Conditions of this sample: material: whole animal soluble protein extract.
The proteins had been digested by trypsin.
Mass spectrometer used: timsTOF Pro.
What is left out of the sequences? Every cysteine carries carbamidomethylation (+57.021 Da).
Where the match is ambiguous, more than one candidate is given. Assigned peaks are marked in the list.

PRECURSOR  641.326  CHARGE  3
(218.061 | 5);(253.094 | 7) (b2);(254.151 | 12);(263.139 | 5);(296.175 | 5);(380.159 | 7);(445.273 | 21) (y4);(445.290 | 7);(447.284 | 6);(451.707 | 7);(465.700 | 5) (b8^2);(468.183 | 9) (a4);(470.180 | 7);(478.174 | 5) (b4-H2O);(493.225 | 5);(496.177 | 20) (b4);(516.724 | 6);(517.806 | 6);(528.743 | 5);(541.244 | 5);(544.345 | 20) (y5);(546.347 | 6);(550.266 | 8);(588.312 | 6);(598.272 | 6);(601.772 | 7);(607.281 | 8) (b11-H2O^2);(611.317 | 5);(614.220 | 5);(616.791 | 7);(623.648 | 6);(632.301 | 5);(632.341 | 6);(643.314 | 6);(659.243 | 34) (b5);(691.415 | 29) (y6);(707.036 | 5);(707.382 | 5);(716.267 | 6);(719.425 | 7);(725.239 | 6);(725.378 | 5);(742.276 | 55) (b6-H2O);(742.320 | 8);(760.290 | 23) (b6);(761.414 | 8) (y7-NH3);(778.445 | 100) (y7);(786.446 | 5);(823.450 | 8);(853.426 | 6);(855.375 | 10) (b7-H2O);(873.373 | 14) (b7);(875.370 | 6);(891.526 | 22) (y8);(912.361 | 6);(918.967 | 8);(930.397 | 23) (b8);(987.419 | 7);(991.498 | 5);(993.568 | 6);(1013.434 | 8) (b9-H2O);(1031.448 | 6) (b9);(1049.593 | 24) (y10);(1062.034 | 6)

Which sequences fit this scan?
DHDQYTLGTLSFVIGQK
Confidence in the match: secure, 99%

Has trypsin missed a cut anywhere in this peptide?
There are none.

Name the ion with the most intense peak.
At m/z 778.445: y7, corresponding to the last 7 residues (SFVIGQK), charge 1+.